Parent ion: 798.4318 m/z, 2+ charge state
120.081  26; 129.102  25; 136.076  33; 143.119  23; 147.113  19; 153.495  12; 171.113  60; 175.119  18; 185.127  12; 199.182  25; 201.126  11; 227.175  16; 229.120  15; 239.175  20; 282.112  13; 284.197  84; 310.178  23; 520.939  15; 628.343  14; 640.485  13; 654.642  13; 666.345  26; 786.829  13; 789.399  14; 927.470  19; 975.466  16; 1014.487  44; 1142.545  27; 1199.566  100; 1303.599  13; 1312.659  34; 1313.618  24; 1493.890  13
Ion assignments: no ion series assigned
Possible identities: no peptide assigned
Observed mass: 1594.849 Da

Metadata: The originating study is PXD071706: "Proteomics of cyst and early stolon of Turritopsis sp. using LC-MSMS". Cysts and early stolons lysed, reduced/alkylated, proteolytically digested and cleaned up; label-free LC-MS/MS on an Orbitrap instrument; data processed in Proteome Discoverer. The sample: organism: Turritopsis sp; material: cyst; treatment: mechanical injury. Proteins were subjected to digestion with trypsin. Data were collected with HCD fragmentation on LTQ Orbitrap.